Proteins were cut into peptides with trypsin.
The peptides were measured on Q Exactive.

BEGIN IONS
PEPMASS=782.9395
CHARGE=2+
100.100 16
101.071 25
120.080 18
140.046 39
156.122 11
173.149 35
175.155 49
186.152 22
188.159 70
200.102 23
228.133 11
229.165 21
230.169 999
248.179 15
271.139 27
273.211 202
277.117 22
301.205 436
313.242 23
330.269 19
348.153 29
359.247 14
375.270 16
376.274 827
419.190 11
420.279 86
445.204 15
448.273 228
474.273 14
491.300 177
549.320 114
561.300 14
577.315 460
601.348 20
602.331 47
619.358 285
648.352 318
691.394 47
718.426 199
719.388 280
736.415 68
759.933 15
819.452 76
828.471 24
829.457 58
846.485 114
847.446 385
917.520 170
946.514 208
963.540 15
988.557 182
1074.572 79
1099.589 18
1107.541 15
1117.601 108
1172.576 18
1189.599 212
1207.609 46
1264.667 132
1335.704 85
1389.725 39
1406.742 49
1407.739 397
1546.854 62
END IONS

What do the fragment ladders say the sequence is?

The precursor appears at m/z 782.9395 with charge 2+; its neutral mass is 1563.864 Da.

y ladder as read from the C-terminus, with water plus a proton (19.018) as the base:
y1 376.274: +357.256 = K(+229.16)
y2 491.300: +115.026 = D
y3 619.358: +128.058 = Q
y4 718.426: +99.068 = V
y5 846.485: +128.059 = Q
y6 917.520: +71.035 = A
y7 988.557: +71.037 = A
y8 1117.601: +129.044 = E
y9 1264.667: +147.066 = F
Last y ion to MH+: 300.20 = A with the terminal +229.16

b series, read from the N-terminus, starting from a proton (1.007):
b1 301.205: +300.198 = A with the terminal +229.16
b2 448.273: +147.068 = F
b3 577.315: +129.042 = E
b4 648.352: +71.037 = A
b5 719.388: +71.036 = A
b6 847.446: +128.058 = Q
b7 946.514: +99.068 = V
b8 1074.572: +128.058 = Q
b9 1189.599: +115.027 = D
Step from the last b ion to MH+ less water: 357.26 = K(+229.16)

The matched peptide reads [TMT6plex]-AFEAAQVQDK[TMT6plex] and has a calculated mass of 1563.866 Da.

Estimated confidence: 99%
Annotation:
376.274: y1
491.300: y2
619.358: y3
718.426: y4
846.485: y5
917.520: y6
988.557: y7
1117.601: y8
1264.667: y9
301.205: b1
448.273: b2
577.315: b3
648.352: b4
719.388: b5
847.446: b6
946.514: b7
1074.572: b8
1189.599: b9
359.247: y1-NH3
474.273: y2-NH3
601.348: y3-H2O
602.331: y3-NH3
828.471: y5-H2O
829.457: y5-NH3
1099.589: y8-H2O
1172.576: b9-NH3
273.211: a1
420.279: a2
549.320: a3
691.394: a5
819.452: a6
200.102: internal AQ
228.133: internal QV
271.139: internal AAQ
277.117: internal FE
348.153: internal FEA
419.190: internal FEAA
101.071: immonium Q
120.080: immonium F
230.169: intact tag